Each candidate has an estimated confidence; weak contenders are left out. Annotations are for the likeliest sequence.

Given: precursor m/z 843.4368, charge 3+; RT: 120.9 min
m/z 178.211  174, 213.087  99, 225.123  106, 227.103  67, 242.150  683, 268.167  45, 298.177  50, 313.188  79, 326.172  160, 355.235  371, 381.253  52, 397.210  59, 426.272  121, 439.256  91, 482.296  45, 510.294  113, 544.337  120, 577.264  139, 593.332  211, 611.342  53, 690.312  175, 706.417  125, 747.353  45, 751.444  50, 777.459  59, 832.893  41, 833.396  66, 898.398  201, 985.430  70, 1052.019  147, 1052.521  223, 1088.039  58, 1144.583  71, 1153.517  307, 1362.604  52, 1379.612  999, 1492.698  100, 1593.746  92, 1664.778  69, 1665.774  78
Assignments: y8 at 898.398 | y9 +S at 985.430 | y11 +PA at 1153.517 | y11^2 at 577.264 | y13 +PE at 1379.612 | y13^2 at 690.312 | y14 +L at 1492.698 | y15 +T at 1593.746 | y16 +A at 1664.778 | y16^2 at 832.893 | y20^2 at 1052.019 | b2 +IQ at 242.150 | b3 +L at 355.235 | b4 +A at 426.272 | b2-NH3 at 225.123 | int(PD) at 213.087 | int(PE) at 227.103 | int(QLA) at 313.188 | int(PDI) at 326.172 | int(LAPD) at 397.210 | int(PDIL) at 439.256 | int(PDILA) at 510.294 | int(PDILAT) at 611.342 | y16^2 iso1 at 833.396 | y20^2 iso1 at 1052.521 | y16 iso1 at 1665.774
Best candidate: IQLAPDILATLPEPASPGHQSC[Carbamidomethyl]GR
Match probability: 90%
Precursor error: +1.3 ppm; Matched intensity: 80%; Bond coverage: 10 of 23; Measured neutral mass: 2527.289 Da

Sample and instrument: Taxonomy: Macaca mulatta. Sample details: material: depleted plasma; health: cortical injury of primary motor cortex; time: 14 days after injury (before second infusion). Cleaved with trypsin. Spectra were recorded on Orbitrap Fusion Lumos using HCD fragmentation.